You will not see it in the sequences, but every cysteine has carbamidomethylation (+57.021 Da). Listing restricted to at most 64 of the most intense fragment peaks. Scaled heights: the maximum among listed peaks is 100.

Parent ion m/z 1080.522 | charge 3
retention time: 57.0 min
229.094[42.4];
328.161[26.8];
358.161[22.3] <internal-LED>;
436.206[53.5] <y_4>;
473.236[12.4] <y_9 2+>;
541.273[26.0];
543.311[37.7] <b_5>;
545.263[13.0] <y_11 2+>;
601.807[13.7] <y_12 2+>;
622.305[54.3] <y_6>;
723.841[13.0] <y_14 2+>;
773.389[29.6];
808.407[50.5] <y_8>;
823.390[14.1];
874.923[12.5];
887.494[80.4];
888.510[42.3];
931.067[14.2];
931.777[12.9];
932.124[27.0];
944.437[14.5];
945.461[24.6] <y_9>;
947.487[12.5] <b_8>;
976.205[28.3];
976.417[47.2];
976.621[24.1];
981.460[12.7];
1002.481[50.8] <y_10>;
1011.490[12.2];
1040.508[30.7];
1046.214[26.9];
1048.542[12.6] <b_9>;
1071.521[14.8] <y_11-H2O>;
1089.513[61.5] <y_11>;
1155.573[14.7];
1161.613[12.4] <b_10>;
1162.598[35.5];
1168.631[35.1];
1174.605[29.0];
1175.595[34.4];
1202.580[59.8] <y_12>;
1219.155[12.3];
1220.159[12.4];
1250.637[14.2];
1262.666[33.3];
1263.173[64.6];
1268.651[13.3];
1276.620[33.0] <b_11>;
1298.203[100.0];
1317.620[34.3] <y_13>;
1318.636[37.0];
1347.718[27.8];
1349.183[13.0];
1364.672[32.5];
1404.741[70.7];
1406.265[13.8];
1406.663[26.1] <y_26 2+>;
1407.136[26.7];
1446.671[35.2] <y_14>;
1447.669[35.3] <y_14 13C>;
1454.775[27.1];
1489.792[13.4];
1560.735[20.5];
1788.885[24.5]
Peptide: LSVKDFEQTLDTDSTLEDLSGHSVSVSSDK
Chance of being right: 99%
Modifications: none
Theoretical neutral mass: 3238.5365 Da
Intensity explained: 36%
Bond coverage: 15 of 29
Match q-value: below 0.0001
Protein match: Centrosome-associated protein 350 (CEP350, Q5VT06)
Position in protein: 1218-1247
Species: Homo sapiens
Residues the ladder does not order: L1-K4, F6-Q8, T12-L16, S23-V24, S25-V26, S27-K30

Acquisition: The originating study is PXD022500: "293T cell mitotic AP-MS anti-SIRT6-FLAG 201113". The sample comes from Homo sapiens. Recorded for this sample: strain: HEK293T; material: cells; treatment: paclitaxel (mitotic arrest); time: mitosis; medium: DMEM with 10% fetal bovine serum; extract: anti-FLAG immunoprecipitation, in-gel digest. Digestion enzyme: trypsin. Spectra from Q Exactive HF, fragmentation method HCD.